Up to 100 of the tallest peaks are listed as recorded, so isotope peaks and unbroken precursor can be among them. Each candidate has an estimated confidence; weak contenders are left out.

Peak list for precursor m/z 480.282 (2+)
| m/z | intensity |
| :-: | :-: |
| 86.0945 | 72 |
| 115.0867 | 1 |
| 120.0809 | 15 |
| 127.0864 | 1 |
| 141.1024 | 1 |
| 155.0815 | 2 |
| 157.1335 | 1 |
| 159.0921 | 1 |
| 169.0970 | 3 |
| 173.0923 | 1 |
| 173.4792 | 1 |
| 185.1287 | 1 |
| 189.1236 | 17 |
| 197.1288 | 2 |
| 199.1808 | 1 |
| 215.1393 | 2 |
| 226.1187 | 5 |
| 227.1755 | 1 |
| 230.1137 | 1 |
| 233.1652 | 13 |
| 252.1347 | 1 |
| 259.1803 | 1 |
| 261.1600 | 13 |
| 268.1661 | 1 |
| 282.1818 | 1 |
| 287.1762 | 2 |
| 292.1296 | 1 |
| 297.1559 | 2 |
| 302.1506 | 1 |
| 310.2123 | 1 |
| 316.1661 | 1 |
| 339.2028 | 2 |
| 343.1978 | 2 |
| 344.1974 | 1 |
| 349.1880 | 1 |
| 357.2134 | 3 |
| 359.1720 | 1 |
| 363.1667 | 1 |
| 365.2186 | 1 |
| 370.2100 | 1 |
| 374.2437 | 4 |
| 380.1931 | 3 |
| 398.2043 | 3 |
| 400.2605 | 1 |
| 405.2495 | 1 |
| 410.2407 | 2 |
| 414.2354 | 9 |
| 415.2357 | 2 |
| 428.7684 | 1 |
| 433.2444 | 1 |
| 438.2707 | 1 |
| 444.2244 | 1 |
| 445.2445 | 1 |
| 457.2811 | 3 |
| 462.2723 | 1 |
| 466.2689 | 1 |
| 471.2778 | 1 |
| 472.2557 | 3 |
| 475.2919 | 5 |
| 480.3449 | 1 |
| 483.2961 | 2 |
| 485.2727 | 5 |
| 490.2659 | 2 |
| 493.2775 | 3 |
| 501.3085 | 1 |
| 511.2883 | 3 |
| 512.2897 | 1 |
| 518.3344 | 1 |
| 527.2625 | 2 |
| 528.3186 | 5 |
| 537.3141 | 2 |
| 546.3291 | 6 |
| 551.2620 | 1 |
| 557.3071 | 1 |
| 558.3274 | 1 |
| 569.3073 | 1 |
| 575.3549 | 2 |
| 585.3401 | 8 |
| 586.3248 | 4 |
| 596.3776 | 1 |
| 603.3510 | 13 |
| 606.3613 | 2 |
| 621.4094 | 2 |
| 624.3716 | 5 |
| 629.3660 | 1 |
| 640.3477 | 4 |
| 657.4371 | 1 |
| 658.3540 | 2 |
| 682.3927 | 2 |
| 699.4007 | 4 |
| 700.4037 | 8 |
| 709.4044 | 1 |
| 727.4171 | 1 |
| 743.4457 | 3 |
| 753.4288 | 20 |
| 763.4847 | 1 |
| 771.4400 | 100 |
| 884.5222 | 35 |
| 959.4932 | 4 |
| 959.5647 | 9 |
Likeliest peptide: FLLTAGPALG
Confidence in the match: confident, 99%
Modifications: none; Molecular formula: C46H74N10O12; Calculated mass: 958.5488 Da; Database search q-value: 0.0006; From protein: Store-operated calcium entry-associated regulatory factor (SARAF, Q96BY9); Observed mass: 958.549 Da; Residues whose order the peaks leave open: F1-L2
Fragment ions: 189.1236 -> y2; 357.2134 -> y4; 414.2354 -> y5; 485.2727 -> y6; 586.3248 -> y7; 699.4007 -> y8; 261.1600 -> b2; 374.2437 -> b3; 475.2919 -> b4; 546.3291 -> b5; 603.3510 -> b6; 700.4037 -> b7; 771.4400 -> b8; 884.5222 -> b9; 339.2028 -> y4-H2O; 457.2811 -> b4-H2O; 528.3186 -> b5-H2O; 585.3401 -> b6-H2O; 682.3927 -> b7-H2O; 753.4288 -> b8-H2O; 233.1652 -> a2; 518.3344 -> a5; 575.3549 -> a6; 743.4457 -> a8; 471.2778 -> prec-H2O(2+); 127.0864 -> int(GP-CO); 141.1024 -> int(PA-CO); 155.0815 -> int(GP); 157.1335 -> int(AL-CO); 169.0970 -> int(PA); 173.0923 -> int(TA); 185.1287 -> int(AL); 197.1288 -> int(LT-H2O); 199.1808 -> int(LL-CO); 215.1393 -> int(LT); 226.1187 -> int(AGP); 227.1755 -> int(LL); 230.1137 -> int(TAG); 282.1818 -> int(PAL); 297.1559 -> int(AGPA); 343.1978 -> int(LTAG); 86.0945 -> imm. L/I; 120.0809 -> imm. F; 415.2357 -> y5+i

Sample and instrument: Derived from Homo sapiens. A protease was not used on the sample before the peptides were measured. Run on Orbitrap Fusion.